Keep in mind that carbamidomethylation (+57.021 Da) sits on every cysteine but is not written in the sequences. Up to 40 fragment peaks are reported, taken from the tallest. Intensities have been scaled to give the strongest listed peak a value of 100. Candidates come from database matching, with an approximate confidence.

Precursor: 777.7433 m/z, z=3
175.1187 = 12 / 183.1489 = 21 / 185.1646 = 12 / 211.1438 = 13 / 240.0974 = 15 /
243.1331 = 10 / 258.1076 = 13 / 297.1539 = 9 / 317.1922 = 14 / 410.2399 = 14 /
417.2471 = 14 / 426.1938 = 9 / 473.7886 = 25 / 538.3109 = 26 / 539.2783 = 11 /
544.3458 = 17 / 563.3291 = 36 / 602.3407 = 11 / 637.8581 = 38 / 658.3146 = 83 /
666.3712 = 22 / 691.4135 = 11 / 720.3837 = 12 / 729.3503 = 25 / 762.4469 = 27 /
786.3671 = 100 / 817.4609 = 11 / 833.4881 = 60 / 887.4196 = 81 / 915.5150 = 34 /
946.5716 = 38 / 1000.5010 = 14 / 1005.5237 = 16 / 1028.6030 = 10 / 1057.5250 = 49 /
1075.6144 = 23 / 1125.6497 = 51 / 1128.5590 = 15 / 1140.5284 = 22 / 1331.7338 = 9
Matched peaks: [(175.1187, "y1"), (183.1489, "a2"), (211.1438, "b2"), (240.0974, "internal-EQ-H2O"), (243.1331, "internal-LE"), (258.1076, "internal-EQ"), (297.1539, "internal-PAQ"), (317.1922, "y3"), (410.2399, "b4"), (658.3146, "y6"), (691.4135, "b7"), (729.3503, "y7"), (762.4469, "b8"), (786.3671, "y8"), (833.4881, "b9"), (887.4196, "y9"), (946.5716, "b10"), (1000.5010, "y10"), (1057.5250, "y11"), (1075.6144, "b11"), (1128.5590, "y12"), (1331.7338, "b14")]
Best hit: LPAQPLAAALEQAGLTGAPEDAAR [probable, 85%]
Molecular formula: C101H167N29O34
Theoretical neutral mass: 2330.2230 Da
Mass error: -6.4 ppm
Bonds covered: 16 of 23
Measured neutral mass: 2330.208 Da

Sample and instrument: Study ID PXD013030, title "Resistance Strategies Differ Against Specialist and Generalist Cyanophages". Experimental condition: organism: Synechococcus; treatment: uninfected. The protease used was trypsin. Spectra from Q Exactive, fragmentation method HCD.